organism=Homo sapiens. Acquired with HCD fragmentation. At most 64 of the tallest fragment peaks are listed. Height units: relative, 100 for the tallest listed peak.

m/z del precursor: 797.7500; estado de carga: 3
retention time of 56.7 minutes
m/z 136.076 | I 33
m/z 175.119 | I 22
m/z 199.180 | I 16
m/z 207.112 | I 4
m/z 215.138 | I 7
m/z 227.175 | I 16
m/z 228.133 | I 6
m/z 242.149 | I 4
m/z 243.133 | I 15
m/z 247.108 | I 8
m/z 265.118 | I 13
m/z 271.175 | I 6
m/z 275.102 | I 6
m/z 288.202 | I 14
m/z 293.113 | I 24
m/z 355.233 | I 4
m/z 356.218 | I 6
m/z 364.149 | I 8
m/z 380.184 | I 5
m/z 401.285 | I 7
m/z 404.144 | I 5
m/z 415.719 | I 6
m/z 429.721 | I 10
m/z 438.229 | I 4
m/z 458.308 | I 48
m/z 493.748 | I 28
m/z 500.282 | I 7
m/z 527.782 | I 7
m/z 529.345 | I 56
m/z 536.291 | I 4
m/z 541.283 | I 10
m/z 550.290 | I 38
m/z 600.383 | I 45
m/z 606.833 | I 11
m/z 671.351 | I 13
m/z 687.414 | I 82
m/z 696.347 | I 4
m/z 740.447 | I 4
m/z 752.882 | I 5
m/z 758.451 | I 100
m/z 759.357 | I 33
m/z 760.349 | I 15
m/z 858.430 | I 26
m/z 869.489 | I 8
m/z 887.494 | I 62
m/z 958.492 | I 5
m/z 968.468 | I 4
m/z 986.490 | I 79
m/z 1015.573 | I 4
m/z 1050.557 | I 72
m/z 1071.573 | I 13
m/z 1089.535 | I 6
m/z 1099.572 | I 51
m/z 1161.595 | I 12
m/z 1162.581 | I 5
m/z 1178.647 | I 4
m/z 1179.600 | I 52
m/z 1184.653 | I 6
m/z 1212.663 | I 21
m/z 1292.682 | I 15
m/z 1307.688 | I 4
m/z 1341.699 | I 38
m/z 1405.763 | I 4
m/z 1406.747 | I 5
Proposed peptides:
- TRLEGSDVQLLEYEASAAGLIR (confidence 90%)
Formula: C103H171N29O36
Calculated monoisotopic mass: 2390.2442 Da
Error: -6.7 ppm
Bond coverage: 16 of 21
Protein match: Dipeptidyl peptidase 3 (DPP3, Q9NY33)
Protein positions: 677-698
Protein's organism: Homo sapiens
Observed mass: 2390.228 Da
Labelled peaks: immonium Y at 136.076, y1 at 175.119, int. LL-CO at 199.180, int. LE-CO at 215.138, int. LL at 227.175, int. VQ at 228.133, int. QL at 242.149, int. LE at 243.133, int. EY-CO at 265.118, y2-NH3 at 271.175, int. EY-H2O at 275.102, y2 at 288.202, int. EY at 293.113, int. QLL at 355.233, int. LLE at 356.218, int. YEA at 364.149, b7++ at 380.184, y3 at 401.285, b8++ at 429.721, y4 at 458.308, b9++ at 493.748, b4 at 500.282, y5 at 529.345, b10-H2O++ at 541.283, b10++ at 550.290, y6 at 600.383, b11++ at 606.833, b12++ at 671.351, y7 at 687.414, y8-H2O at 740.447, b13++ at 752.882, y8 at 758.451, b7 at 759.357, b8 at 858.430, y9-H2O at 869.489, y9 at 887.494, a9 at 958.492, b9 at 986.490, y10 at 1050.557, a10 at 1071.573, b10 at 1099.572, y11-H2O at 1161.595, y11-NH3 at 1162.581, y11 at 1179.600, b11 at 1212.663, y12 at 1292.682, b12 at 1341.699, y13 at 1405.763